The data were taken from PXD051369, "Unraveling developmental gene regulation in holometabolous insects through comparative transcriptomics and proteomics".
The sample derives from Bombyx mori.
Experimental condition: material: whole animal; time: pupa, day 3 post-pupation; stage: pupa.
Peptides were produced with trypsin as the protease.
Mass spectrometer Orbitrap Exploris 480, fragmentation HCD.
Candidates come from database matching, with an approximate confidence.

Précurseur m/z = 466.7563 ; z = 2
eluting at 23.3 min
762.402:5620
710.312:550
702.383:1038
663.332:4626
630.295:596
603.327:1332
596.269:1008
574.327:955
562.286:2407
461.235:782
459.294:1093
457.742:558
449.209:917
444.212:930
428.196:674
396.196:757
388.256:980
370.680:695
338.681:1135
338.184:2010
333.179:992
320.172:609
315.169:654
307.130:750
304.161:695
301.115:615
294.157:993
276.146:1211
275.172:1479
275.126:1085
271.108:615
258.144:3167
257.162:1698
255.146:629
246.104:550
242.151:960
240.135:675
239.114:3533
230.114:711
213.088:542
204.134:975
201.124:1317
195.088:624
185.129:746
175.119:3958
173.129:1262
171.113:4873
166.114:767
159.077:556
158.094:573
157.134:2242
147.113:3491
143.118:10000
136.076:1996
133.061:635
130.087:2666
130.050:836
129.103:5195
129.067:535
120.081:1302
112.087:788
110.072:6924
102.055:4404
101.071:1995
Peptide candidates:
1. AVVTTQEGK (confident, 99%)
Modifications: none
Chemical formula: C39H69N11O15
Calculated monoisotopic mass: 931.4975 Da
Precursor error: +0.6 ppm
Backbone bonds with an ion: 7 of 8
From protein: Ras-like GTP-binding protein RhoL (A0A8R2AHH7)
Taxon: Bombyx mori
Neutral mass: 931.498 Da
Order not shown by the fragments: A1-V2
Identified fragments: 101.071 = imm Q, 102.055 = imm E, 129.103 = y1-H2O, 130.087 = y1-NH3, 143.118 = a2, 147.113 = y1, 171.113 = b2, 204.134 = y2, 315.169 = y3-H2O, 333.179 = y3, 444.212 = y4-NH3, 461.235 = y4, 562.286 = y5, 663.332 = y6, 762.402 = y7